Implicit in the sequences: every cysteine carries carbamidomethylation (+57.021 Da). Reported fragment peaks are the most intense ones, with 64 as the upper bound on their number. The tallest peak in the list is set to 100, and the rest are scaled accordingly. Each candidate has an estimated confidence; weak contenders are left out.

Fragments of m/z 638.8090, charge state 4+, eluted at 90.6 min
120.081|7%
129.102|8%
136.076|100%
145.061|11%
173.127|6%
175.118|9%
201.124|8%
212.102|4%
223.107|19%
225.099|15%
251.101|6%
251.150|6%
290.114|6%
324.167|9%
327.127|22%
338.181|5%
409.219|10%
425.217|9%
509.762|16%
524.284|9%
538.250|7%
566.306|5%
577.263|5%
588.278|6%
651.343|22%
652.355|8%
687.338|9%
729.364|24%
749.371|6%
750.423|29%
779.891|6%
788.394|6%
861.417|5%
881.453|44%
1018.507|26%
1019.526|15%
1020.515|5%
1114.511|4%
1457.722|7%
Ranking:
1) GSYSLSHVYTPNDIHMVLEYAR (almost certain)
Error: -3.8 ppm | Measured neutral mass: 2551.207 Da
What each peak is: 175.118: y1+ | 409.219: y3+ | 651.343: y5+ | 750.423: y6+ | 881.453: y7+ | 1018.507: y8+ | 509.762: y8++ | 566.306: y9++ | 1457.722: y12+ | 729.364: y12++ | 779.891: y13++ | 861.417: y14++ | 145.061: b2+ | 290.114: b3-H2O+ | 577.263: b6-H2O+ | 173.127: SL-CO internal | 201.124: SL internal | 212.102: PN internal | 223.107: SY-CO internal | 225.099: SH internal | 251.101: SY internal | 251.150: IH internal | 324.167: SHV internal | 327.127: PND internal | 338.181: LSH internal | 425.217: SLSH internal | 136.076: Imm-Y

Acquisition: Material from Rattus norvegicus was analysed. Protease for the digest: trypsin. Measurements were performed with Q Exactive as the instrument.